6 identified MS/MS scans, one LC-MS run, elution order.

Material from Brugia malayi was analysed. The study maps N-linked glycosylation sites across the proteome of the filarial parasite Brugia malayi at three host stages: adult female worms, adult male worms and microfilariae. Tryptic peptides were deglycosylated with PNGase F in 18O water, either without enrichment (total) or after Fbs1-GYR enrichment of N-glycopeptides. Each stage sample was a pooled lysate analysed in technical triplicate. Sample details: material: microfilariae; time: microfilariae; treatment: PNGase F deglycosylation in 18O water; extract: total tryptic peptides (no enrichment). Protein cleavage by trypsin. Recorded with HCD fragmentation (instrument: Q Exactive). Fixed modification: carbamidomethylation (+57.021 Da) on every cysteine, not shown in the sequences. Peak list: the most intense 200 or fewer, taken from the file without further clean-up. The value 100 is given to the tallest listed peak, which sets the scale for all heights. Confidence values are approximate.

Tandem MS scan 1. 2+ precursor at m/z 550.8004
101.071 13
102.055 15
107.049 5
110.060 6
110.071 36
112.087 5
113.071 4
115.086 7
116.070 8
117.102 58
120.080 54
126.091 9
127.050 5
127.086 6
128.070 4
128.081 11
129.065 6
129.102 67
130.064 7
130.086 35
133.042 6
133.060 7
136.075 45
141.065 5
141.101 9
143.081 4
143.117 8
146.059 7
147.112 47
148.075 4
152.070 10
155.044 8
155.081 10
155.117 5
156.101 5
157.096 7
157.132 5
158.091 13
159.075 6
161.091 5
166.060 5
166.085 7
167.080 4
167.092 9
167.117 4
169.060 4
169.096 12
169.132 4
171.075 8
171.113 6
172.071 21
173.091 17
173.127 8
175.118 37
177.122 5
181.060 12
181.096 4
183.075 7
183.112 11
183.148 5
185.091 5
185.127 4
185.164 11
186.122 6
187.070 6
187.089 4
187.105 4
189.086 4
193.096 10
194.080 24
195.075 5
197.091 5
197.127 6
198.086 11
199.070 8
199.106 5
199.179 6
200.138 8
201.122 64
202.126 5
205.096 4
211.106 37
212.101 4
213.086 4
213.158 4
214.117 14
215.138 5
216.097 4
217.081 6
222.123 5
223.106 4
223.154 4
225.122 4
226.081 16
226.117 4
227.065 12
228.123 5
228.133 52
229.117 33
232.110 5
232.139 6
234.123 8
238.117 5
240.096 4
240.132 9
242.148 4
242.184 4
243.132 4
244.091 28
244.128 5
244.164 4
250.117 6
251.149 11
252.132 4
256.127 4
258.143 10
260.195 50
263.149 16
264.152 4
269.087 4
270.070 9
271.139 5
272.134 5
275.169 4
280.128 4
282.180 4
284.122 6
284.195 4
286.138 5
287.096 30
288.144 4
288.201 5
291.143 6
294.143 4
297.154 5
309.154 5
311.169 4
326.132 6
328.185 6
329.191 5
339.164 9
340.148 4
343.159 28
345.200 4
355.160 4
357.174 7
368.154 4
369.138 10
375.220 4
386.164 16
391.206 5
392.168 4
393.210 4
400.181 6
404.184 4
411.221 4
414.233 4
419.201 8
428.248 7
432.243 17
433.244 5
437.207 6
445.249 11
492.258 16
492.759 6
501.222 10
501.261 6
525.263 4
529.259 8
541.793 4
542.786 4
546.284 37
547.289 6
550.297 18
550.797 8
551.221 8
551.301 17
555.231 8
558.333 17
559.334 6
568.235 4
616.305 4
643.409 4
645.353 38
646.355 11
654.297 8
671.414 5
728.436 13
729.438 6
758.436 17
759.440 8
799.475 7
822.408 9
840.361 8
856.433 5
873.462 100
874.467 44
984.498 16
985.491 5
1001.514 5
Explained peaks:
147.112	y(1)
260.195	y(2)
375.220	y(3)
432.243	y(4)
546.284	y(5)
645.353	y(6)
758.436	y(7)
873.462	y(8)
1001.514	y(9)
501.261	y(9)++
228.133	b(2)
343.159	b(3)
129.102	y(1)-H2O
130.086	y(1)-NH3
242.184	y(2)-H2O
414.233	y(4)-H2O
529.259	y(5)-NH3
856.433	y(8)-NH3
984.498	y(9)-NH3
492.258	y(9)-H2O++
211.106	b(2)-NH3
326.132	b(3)-NH3
200.138	a(2)
541.793	precursor-H2O++
550.797	precursor++
271.139	internal VNG
286.138	internal GDL
287.096	internal NGD
328.185	internal DIV
357.174	internal QDI
386.164	internal VNGD
400.181	internal NGDL
101.071	Imm-Q
433.244	y(4) iso1
492.759	y(9)-H2O++ iso1
547.289	y(5) iso1
646.355	y(6) iso1
759.440	y(7) iso1
874.467	y(8) iso1
What it could be:
* VQDIVNGDLK (confident, 99%)
PTMs: none
Calculated monoisotopic mass: 1099.5873 Da

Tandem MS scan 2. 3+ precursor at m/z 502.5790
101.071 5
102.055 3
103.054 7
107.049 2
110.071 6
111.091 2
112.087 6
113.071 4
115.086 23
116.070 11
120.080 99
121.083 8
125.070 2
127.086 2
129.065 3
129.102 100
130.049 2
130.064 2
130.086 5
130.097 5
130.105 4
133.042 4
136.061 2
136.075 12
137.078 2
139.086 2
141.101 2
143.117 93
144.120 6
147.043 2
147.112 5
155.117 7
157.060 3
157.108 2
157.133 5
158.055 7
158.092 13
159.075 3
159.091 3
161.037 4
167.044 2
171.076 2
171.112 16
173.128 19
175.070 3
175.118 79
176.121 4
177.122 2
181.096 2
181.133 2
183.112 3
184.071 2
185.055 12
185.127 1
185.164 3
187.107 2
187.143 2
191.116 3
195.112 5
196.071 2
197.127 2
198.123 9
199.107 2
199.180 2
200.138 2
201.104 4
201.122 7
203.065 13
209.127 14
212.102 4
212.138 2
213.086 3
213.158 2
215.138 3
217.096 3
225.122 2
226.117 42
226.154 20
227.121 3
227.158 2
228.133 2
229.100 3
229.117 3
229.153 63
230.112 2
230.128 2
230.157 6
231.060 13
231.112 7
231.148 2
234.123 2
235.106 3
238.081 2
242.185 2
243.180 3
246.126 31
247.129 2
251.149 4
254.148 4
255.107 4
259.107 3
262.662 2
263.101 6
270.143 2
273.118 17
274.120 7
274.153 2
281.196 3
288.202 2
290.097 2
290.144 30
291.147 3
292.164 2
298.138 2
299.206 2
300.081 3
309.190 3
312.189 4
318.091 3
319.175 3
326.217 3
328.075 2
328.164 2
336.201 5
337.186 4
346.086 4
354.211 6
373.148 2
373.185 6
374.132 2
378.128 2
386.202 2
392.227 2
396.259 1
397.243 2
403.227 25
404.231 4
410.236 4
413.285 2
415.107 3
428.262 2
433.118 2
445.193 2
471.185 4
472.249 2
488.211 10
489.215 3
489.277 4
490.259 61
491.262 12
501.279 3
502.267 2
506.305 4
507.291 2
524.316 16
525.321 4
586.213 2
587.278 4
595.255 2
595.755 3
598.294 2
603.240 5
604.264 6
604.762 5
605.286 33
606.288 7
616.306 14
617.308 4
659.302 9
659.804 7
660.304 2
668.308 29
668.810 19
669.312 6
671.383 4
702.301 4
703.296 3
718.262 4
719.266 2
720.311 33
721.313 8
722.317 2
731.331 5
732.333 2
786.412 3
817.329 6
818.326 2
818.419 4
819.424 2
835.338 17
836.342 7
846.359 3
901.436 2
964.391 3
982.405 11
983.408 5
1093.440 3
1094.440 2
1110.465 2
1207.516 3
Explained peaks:
175.118	y(1)
290.144	y(2)
403.227	y(3)
490.259	y(4)
605.286	y(5)
720.311	y(6)
835.338	y(7)
982.405	y(8)
1110.465	y(9)
1207.516	y(10)
604.264	y(10)++
668.308	y(11)++
171.112	b(2)
299.206	b(3)
396.259	b(4)
524.316	b(5)
262.662	b(5)++
671.383	b(6)
786.412	b(7)
901.436	b(8)
157.108	y(1)-H2O
158.092	y(1)-NH3
273.118	y(2)-NH3
386.202	y(3)-NH3
472.249	y(4)-H2O
587.278	y(5)-H2O
702.301	y(6)-H2O
817.329	y(7)-H2O
964.391	y(8)-H2O
1093.440	y(9)-NH3
595.255	y(10)-H2O++
659.302	y(11)-H2O++
281.196	b(3)-H2O
141.101	b(3)-H2O++
506.305	b(5)-H2O
507.291	b(5)-NH3
254.148	b(5)-NH3++
143.117	a(2)
173.128	internal SI-CO
175.070	internal DS-CO
183.112	internal SI-H2O
185.055	internal DS-H2O
198.123	internal PQ-CO
201.122	internal SI
203.065	internal DS
226.117	internal PQ
226.154	internal KP
229.117	internal ID
231.060	internal DD
235.106	internal FD-CO
242.185	internal LK
263.101	internal FD
300.081	internal DDS-H2O
318.091	internal DDS
346.086	internal DDD
354.211	internal KPQ
373.185	internal PQF
378.128	internal FDD
433.118	internal DDDS
488.211	internal PQFD
501.279	internal KPQF
603.240	internal PQFDD
718.262	internal PQFDDD
101.071	Imm-Q
112.087	Imm-R-NH3
120.080	Imm-F
121.083	Imm-F iso1
144.120	a(2) iso1
176.121	y(1) iso1
227.121	internal PQ iso1
227.158	internal KP iso1
274.120	y(2)-NH3 iso1
291.147	y(2) iso1
404.231	y(3) iso1
489.215	internal PQFD iso1
491.262	y(4) iso1
525.321	b(5) iso1
604.762	y(10)++ iso1
606.288	y(5) iso1
659.804	y(11)-H2O++ iso1
660.304	y(11)-H2O++ iso2
668.810	y(11)++ iso1
669.312	y(11)++ iso2
719.266	internal PQFDDD iso1
721.313	y(6) iso1
722.317	y(6) iso2
818.326	y(7)-H2O iso1
836.342	y(7) iso1
983.408	y(8) iso1
1094.440	y(9)-NH3 iso1
What it could be:
* GLKPQFDDDSIDR (confident, 99%)
PTMs: none
Calculated monoisotopic mass: 1504.7158 Da

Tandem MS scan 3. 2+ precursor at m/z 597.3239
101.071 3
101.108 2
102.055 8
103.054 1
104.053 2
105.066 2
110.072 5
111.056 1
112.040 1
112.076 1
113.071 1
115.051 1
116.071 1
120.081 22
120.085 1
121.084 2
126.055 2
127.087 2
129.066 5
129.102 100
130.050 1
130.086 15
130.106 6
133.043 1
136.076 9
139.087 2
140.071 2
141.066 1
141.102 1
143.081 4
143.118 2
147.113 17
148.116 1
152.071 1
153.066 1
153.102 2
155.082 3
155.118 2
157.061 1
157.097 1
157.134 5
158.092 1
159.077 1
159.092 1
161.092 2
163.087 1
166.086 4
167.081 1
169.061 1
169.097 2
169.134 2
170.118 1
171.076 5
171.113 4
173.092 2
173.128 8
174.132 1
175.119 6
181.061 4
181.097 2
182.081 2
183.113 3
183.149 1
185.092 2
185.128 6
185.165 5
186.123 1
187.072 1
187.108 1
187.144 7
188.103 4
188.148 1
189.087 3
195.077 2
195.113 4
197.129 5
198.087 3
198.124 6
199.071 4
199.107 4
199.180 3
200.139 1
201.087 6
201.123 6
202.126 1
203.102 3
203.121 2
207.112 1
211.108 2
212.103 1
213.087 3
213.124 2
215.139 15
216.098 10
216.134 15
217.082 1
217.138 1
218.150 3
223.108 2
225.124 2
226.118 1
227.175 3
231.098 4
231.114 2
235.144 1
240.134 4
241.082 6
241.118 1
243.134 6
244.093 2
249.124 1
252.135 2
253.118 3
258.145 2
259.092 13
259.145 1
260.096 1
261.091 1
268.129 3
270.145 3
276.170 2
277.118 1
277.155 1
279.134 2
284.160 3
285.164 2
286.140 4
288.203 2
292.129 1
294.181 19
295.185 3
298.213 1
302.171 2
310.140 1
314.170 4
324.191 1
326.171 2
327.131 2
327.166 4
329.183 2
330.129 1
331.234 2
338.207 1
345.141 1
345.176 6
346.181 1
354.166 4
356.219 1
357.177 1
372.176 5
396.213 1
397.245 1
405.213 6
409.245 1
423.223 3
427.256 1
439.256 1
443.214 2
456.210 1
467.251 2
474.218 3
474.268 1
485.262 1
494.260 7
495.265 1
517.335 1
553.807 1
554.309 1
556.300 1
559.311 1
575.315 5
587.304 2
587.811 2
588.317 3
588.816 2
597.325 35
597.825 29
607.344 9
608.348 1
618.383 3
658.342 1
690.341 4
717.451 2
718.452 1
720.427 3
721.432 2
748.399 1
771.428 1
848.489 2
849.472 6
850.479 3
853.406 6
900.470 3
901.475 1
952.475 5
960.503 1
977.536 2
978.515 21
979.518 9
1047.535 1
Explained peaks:
147.113	y(1)
294.181	y(2)
423.223	y(3)
494.260	y(4)
607.344	y(5)
720.427	y(6)
849.472	y(7)
978.515	y(8)
553.807	y(9)++
216.134	b(2)
345.176	b(3)
474.218	b(4)
587.304	b(5)
771.428	b(7)
900.470	b(8)
1047.535	b(9)
129.102	y(1)-H2O
130.086	y(1)-NH3
276.170	y(2)-H2O
277.155	y(2)-NH3
405.213	y(3)-H2O
960.503	y(8)-H2O
198.124	b(2)-H2O
199.107	b(2)-NH3
327.166	b(3)-H2O
456.210	b(4)-H2O
559.311	a(5)
588.317	precursor-H2O++
597.325	precursor++
298.213	internal ILA
314.170	internal LAE
338.207	internal EIL-H2O
354.166	internal EEI-H2O
356.219	internal EIL
372.176	internal EEI
427.256	internal EILA
485.262	internal EEIL
101.108	Imm-K
102.055	Imm-E
120.081	Imm-F
121.084	Imm-F iso1
130.106	y(1)-H2O iso1
148.116	y(1) iso1
217.138	b(2) iso1
295.185	y(2) iso1
346.181	b(3) iso1
495.265	y(4) iso1
554.309	y(9)++ iso1
588.816	precursor-H2O++ iso1
597.825	precursor++ iso1
608.348	y(5) iso1
721.432	y(6) iso1
850.479	y(7) iso1
901.475	b(8) iso1
979.518	y(8) iso1
What it could be:
* SKEEILAEFK (confident, 99%)
PTMs: none
Calculated monoisotopic mass: 1192.6340 Da

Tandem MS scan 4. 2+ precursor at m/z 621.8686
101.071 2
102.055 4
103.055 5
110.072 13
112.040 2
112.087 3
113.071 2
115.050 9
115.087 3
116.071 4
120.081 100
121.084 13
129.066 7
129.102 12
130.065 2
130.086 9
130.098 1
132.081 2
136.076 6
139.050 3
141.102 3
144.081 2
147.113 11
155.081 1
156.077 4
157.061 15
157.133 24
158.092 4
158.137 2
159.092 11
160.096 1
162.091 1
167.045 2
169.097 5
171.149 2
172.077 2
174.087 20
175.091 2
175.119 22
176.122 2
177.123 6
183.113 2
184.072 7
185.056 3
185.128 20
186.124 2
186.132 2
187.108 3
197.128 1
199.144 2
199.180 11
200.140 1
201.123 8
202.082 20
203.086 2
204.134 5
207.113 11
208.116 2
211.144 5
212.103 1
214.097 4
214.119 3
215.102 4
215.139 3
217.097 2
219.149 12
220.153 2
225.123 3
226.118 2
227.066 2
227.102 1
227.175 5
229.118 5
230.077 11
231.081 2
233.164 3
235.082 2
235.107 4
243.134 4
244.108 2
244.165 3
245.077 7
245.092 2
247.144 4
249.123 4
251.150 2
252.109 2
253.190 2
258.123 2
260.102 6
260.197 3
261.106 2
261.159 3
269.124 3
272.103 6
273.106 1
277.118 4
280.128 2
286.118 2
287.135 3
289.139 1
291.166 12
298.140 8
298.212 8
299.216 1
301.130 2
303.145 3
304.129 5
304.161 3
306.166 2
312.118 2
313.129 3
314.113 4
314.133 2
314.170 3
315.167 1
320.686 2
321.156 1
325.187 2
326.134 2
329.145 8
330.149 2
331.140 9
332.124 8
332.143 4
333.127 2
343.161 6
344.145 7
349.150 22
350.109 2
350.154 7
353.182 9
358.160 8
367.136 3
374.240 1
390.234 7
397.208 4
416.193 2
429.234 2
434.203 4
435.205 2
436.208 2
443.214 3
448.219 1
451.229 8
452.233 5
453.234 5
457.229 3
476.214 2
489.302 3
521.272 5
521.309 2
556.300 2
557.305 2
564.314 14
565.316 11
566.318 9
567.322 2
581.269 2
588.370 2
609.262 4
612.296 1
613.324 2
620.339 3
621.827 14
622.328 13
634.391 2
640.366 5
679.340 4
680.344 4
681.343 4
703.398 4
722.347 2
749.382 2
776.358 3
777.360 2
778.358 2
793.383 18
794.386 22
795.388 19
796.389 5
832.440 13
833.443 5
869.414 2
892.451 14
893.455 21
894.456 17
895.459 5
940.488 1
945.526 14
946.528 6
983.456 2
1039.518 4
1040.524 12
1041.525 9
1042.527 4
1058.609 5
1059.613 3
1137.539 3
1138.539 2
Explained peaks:
147.113	y(1)
204.134	y(2)
291.166	y(3)
390.234	y(4)
489.302	y(5)
588.370	y(6)
703.398	y(7)
832.440	y(8)
945.526	y(9)
1058.609	y(10)
185.128	b(2)
298.212	b(3)
129.102	y(1)-H2O
130.086	y(1)-NH3
186.124	y(2)-H2O
187.108	y(2)-NH3
157.133	a(2)
102.055	Imm-E
158.137	a(2) iso1
186.132	b(2) iso1
299.216	b(3) iso1
833.443	y(8) iso1
946.528	y(9) iso1
1059.613	y(10) iso1
What it could be:
* ALIIEDVVVSGK (confident, 99%)
PTMs: none
Calculated monoisotopic mass: 1241.7231 Da

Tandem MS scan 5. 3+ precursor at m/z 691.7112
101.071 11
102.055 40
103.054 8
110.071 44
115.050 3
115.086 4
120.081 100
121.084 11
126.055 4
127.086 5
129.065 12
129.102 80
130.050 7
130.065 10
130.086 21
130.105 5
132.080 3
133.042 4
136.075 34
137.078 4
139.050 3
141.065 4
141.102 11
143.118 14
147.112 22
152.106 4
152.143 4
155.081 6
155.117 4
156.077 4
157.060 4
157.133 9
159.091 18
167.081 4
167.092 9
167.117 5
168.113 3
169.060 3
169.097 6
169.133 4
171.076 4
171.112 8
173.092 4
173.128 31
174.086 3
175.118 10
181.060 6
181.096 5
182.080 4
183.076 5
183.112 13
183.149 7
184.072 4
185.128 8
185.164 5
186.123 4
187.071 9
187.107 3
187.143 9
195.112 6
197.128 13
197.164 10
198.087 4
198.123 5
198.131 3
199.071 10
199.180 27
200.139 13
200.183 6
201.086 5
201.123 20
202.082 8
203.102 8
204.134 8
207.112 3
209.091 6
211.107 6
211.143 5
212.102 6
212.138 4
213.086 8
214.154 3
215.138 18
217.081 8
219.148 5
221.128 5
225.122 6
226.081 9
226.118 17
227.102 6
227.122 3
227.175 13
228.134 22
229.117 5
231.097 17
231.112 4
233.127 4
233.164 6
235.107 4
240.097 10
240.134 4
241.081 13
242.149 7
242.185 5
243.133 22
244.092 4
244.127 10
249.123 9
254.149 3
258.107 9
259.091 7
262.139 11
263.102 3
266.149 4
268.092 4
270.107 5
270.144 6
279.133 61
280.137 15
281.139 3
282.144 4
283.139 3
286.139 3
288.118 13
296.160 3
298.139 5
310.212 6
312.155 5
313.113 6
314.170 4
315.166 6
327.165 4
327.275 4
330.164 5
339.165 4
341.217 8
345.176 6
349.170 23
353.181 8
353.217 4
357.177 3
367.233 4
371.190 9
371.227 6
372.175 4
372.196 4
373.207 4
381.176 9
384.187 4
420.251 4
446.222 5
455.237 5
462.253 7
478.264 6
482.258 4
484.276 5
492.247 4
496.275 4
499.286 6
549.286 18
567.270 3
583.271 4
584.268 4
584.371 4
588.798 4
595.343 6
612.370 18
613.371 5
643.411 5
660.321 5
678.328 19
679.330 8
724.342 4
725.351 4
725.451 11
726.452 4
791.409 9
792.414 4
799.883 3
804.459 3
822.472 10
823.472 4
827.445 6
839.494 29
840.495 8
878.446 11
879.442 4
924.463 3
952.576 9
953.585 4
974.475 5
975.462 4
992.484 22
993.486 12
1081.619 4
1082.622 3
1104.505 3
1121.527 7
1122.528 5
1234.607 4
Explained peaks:
147.112	y(1)
262.139	y(2)
349.170	y(3)
462.253	y(4)
549.286	y(5)
678.328	y(6)
791.409	y(7)
878.446	y(8)
992.484	y(9)
1121.527	y(10)
1234.607	y(11)
242.185	b(2)
371.227	b(3)
499.286	b(4)
612.370	b(5)
725.451	b(6)
839.494	b(7)
420.251	b(7)++
952.576	b(8)
1081.619	b(9)
129.102	y(1)-H2O
130.086	y(1)-NH3
244.127	y(2)-H2O
660.321	y(6)-H2O
974.475	y(9)-H2O
975.462	y(9)-NH3
1104.505	y(10)-NH3
353.217	b(3)-H2O
482.258	b(4)-NH3
595.343	b(5)-NH3
822.472	b(7)-NH3
584.371	a(5)
312.155	internal SLE-H2O
315.166	internal NSL
330.164	internal SLE
339.165	internal NIE-H2O
341.217	internal LLN
353.181	internal LEQ-H2O
357.177	internal NIE
371.190	internal LEQ
484.276	internal LEQL
101.071	Imm-Q
102.055	Imm-E
372.196	internal LEQ iso1
613.371	b(5) iso1
679.330	y(6) iso1
726.452	b(6) iso1
792.414	y(7) iso1
823.472	b(7)-NH3 iso1
840.495	b(7) iso1
879.442	y(8) iso1
953.585	b(8) iso1
993.486	y(9) iso1
1082.622	b(9) iso1
1122.528	y(10) iso1
What it could be:
* KLEQLLNIENSLESLSDK (probable, 90%)
PTMs: none
Calculated monoisotopic mass: 2072.1001 Da

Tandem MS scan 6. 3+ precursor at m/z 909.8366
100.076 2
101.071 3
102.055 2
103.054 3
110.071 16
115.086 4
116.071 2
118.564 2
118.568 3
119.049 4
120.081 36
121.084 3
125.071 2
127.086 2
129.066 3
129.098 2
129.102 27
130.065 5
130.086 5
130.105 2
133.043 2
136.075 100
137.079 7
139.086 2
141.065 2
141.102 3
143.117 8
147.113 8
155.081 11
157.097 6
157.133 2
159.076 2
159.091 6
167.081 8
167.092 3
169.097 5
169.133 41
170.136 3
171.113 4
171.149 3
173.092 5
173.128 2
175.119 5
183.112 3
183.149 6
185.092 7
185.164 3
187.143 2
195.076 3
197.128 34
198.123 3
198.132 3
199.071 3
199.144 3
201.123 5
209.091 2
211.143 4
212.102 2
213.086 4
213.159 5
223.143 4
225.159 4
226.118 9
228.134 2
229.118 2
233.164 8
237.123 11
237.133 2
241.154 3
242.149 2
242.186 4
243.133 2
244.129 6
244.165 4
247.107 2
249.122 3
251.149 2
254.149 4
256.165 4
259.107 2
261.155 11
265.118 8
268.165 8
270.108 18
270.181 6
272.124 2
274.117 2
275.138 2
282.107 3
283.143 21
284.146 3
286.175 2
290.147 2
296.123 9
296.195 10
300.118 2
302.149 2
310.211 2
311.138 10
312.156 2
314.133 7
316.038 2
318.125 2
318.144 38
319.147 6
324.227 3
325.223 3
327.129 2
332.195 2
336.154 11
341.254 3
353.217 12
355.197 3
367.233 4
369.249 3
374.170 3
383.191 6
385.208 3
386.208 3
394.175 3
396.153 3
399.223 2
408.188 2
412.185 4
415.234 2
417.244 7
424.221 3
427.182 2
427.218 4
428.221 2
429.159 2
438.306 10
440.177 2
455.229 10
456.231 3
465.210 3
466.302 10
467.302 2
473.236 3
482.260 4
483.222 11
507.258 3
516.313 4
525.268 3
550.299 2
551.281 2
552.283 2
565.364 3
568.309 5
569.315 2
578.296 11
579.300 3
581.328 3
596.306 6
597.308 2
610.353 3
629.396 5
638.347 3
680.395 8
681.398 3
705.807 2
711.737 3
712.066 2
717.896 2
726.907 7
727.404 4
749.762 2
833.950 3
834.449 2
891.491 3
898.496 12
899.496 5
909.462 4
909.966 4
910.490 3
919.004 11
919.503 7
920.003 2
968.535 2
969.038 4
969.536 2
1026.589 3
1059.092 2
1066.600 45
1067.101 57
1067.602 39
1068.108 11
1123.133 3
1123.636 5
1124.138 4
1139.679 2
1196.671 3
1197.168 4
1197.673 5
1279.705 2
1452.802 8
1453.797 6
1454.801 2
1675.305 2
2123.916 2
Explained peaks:
147.113	y(1)
261.155	y(2)
417.244	y(4)
516.313	y(5)
629.396	y(6)
898.496	y(9)
1026.589	y(10)
1139.679	y(11)
1452.802	y(14)
726.907	y(14)++
833.950	y(16)++
919.004	y(18)++
968.535	y(19)++
1066.600	y(21)++
1123.133	y(22)++
1196.671	y(23)++
173.092	b(2)
336.154	b(3)
483.222	b(4)
596.306	b(5)
891.491	b(8)
129.102	y(1)-H2O
130.086	y(1)-NH3
244.129	y(2)-NH3
717.896	y(14)-H2O++
155.081	b(2)-H2O
318.144	b(3)-H2O
465.210	b(4)-H2O
578.296	b(5)-H2O
455.229	a(4)
568.309	a(5)
143.117	internal GL-CO
157.097	internal VG
167.081	internal PS-H2O
169.133	internal PV-CO
171.113	internal GL
171.149	internal VV-CO
183.149	internal LP-CO
185.092	internal PS
185.164	internal LV-CO
197.128	internal PV
199.144	internal VV
201.123	internal DL-CO
211.143	internal LP
213.086	internal DP
213.159	internal LV
229.118	internal DL
237.123	internal TY-CO
242.186	internal LK
243.133	internal EL
247.107	internal TY-H2O
256.165	internal VVG
265.118	internal TY
270.108	internal PGD
270.181	internal VGL
282.107	internal DPS-H2O
283.143	internal YF-CO
296.123	internal PSE-H2O
296.195	internal PVV
300.118	internal DPS
310.211	internal LPV
311.138	internal YF
312.156	internal VDP
314.133	internal PSE
353.217	internal PVVG
369.249	internal VVGL
383.191	internal PGDL
385.208	internal GLVD
394.175	internal TYF-H2O
412.185	internal TYF
424.221	internal YFL
427.218	internal PSEL
429.159	internal DPSE
466.302	internal PVVGL
482.260	internal PGDLV
525.268	internal TYFL
102.055	Imm-E
120.081	Imm-F
136.075	Imm-Y
121.084	Imm-F iso1
130.105	y(1)-H2O iso1
137.079	Imm-Y iso1
170.136	internal PV-CO iso1
198.132	internal PV iso1
284.146	internal YF-CO iso1
319.147	b(3)-H2O iso1
428.221	internal PSEL iso1
456.231	a(4) iso1
467.302	internal PVVGL iso1
569.315	a(5) iso1
579.300	b(5)-H2O iso1
597.308	b(5) iso1
727.404	y(14)++ iso1
834.449	y(16)++ iso1
899.496	y(9) iso1
919.503	y(18)++ iso1
920.003	y(18)++ iso2
969.038	y(19)++ iso1
969.536	y(19)++ iso2
1067.101	y(21)++ iso1
1067.602	y(21)++ iso2
1068.108	y(21)++ iso3
1123.636	y(22)++ iso1
1124.138	y(22)++ iso2
1197.168	y(23)++ iso1
1197.673	y(23)++ iso2
1453.797	y(14) iso1
1454.801	y(14) iso2
What it could be:
* ATYFLPVVGLVDPSELKPGDLVGVNK (confident, 99%)
PTMs: none
Calculated monoisotopic mass: 2726.4895 Da